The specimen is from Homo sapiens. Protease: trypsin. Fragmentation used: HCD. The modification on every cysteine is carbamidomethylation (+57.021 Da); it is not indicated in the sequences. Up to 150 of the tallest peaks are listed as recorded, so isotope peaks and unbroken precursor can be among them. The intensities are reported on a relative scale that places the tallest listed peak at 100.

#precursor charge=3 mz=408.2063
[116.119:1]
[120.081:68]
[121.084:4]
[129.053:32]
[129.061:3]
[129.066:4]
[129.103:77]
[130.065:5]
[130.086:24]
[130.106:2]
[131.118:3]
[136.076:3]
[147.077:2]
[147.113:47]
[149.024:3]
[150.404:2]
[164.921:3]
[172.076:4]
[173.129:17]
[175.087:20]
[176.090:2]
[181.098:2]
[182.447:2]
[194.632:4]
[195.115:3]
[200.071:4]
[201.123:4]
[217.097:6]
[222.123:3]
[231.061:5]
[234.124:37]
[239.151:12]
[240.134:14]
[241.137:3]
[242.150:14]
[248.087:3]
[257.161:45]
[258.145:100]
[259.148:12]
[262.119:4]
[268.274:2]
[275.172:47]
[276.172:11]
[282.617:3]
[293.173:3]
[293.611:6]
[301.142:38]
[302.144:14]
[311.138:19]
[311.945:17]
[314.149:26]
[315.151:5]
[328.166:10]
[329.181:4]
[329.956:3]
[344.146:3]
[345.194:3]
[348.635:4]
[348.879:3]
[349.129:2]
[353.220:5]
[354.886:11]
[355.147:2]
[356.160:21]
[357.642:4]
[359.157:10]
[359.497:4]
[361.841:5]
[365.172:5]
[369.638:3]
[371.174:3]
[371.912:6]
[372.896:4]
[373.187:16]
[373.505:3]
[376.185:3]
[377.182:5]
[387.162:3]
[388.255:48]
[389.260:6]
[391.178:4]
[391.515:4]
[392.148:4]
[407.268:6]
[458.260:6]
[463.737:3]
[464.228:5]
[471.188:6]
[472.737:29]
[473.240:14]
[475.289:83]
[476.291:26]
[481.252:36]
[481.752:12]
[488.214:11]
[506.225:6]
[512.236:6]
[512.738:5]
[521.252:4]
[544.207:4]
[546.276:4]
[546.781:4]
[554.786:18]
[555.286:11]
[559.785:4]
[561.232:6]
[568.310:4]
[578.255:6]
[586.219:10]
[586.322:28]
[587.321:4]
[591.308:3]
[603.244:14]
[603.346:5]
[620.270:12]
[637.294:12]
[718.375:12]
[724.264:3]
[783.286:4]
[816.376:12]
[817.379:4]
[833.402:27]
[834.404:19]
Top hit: NFKDDQSIQK [99%]
Modifications: none
Chemical formula: C52H83N15O19
Monoisotopic mass: 1221.5990 Da
Precursor error: -1.5 ppm
Matched intensity: 67%
Bond coverage: 9 of 9
Protein match: Interferon gamma (IFNG, P01579)
Location: 82-91
Protein's organism: Homo sapiens
Observed mass: 1221.597 Da
Residues whose order the peaks leave open: none
Peak annotations: immonium F at 120.081 | immonium F isotope at 121.084 | y1-18 at 129.103 | y1-17 at 130.086 | y1-18 isotope at 130.106 | y1 at 147.113 | int(SI-28) at 173.129 | y3^2 at 194.632 | int(SI) at 201.123 | int(DD) at 231.061 | a2 at 234.124 | int(IQ) at 242.150 | y2-18 at 257.161 | y2-17 at 258.145 | y2-17 isotope at 259.148 | b2 at 262.119 | y2 at 275.172 | int(FK) at 276.172 | y5-18^2 at 293.173 | int(QSI) at 329.181 | int(KDD) at 359.157 | b3-17 at 373.187 | y3 at 388.255 | y3 isotope at 389.260 | y4-17 at 458.260 | y8-17^2 at 472.737 | y8-17^2 isotope at 473.240 | y4 at 475.289 | y4 isotope at 476.291 | y8^2 at 481.252 | y8^2 isotope at 481.752 | b4-17 at 488.214 | int(FKDD) at 506.225 | y9-17^2 at 546.276 | y9-17^2 isotope at 546.781 | y9^2 at 554.786 | y9^2 isotope at 555.286 | y5-17 at 586.322 | y5-17 isotope at 587.321 | b5-17 at 603.244 | y5 at 603.346 | b5 at 620.270 | y6 at 718.375 | y7-17 at 816.376 | y7-17 isotope at 817.379 | y7 at 833.402 | y7 isotope at 834.404